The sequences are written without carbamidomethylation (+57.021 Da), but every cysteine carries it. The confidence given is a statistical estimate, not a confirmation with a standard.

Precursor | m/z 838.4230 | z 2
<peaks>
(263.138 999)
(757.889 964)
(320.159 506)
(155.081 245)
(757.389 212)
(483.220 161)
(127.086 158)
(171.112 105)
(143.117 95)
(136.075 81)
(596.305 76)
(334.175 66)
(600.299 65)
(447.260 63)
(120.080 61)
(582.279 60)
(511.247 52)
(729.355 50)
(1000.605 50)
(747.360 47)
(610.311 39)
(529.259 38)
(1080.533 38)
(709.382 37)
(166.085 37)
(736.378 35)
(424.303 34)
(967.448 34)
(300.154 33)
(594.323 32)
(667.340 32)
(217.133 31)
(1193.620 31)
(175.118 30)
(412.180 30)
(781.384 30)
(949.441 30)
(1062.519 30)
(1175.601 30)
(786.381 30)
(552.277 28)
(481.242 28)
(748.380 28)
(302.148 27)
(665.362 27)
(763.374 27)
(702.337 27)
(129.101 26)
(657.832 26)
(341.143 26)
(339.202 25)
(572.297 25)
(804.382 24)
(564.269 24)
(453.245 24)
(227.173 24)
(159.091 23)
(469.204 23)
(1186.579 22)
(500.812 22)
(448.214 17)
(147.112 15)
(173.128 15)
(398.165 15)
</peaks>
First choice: GLETGAAFGYLLYGPF
Assignment confidence: 0.99
Monoisotopic mass: 1674.8294 Da; Mass error: +1.2 ppm; Matched intensity: 63%; Bonds covered: 12 of 15; Specificity: one end was not made by the enzyme; Order not shown by the fragments: G1-L2, T4-A6
Ion assignments: 166.085 y_1 | 263.138 y_2 | 320.159 y_3 | 483.220 y_4 | 596.305 y_5 | 709.382 y_6 | 171.112 b_2 | 300.154 b_3 | 529.259 b_6 | 600.299 b_7 | 747.360 b_8 | 804.382 b_9 | 967.448 b_10 | 1080.533 b_11 | 1193.620 b_12 | 302.148 y_3-H2O | 511.247 b_6-H2O | 582.279 b_7-H2O | 729.355 b_8-H2O | 786.381 b_9-H2O | 949.441 b_10-H2O | 1062.519 b_11-H2O | 1175.601 b_12-H2O | 143.117 a_2 | 572.297 a_7 | 127.086 int GP-CO | 155.081 int GP | 227.173 int LL | 334.175 int GYL | 447.260 int GYLL | 481.242 int FGYL | 120.080 imm(F) | 136.075 imm(Y)

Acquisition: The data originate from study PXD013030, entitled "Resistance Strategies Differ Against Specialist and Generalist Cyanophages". The sample: organism: Synechococcus; treatment: cyanophage infection. Proteolysis: trypsin. Instrument used: Q Exactive. Fragmentation used: HCD.